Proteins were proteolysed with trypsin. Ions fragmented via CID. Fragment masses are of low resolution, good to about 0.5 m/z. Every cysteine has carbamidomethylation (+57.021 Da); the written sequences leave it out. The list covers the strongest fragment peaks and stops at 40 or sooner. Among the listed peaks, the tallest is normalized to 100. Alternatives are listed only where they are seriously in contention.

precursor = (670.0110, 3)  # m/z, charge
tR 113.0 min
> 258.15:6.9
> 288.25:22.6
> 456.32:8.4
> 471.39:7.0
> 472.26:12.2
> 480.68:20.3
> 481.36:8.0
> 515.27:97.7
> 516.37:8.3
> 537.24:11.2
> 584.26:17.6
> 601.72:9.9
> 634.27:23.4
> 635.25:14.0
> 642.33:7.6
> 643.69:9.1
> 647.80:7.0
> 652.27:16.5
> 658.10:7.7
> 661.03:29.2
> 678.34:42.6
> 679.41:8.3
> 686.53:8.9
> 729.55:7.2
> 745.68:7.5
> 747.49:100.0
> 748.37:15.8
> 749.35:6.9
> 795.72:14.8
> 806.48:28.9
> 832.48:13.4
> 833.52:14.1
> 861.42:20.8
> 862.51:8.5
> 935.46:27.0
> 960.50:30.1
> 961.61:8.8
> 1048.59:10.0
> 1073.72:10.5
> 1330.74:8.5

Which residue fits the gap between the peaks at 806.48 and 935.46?
The spacing comes out at 128.98. That corresponds to glutamate (E), residue mass 129.04.

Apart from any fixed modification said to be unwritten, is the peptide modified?
No modification to report.

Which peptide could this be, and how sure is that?
TQQYLLNVLEQYPQDR
Match confidence: 99%
Other candidates: none

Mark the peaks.
258.15 = y4++; 480.68 = b8++; 515.27 = y4; 516.37 = y4 13C; 537.24 = b9++; 601.72 = b10++; 634.27 = b5; 678.34 = y5; 679.41 = y5 13C; 729.55 = b6-H2O; 747.49 = b6 or b12++; 806.48 = y6; 833.52 = a7; 861.42 = b7; 862.51 = b7 13C; 935.46 = y7; 960.50 = b8; 961.61 = b8 13C; 1048.59 = y8; 1073.72 = b9; 1330.74 = b11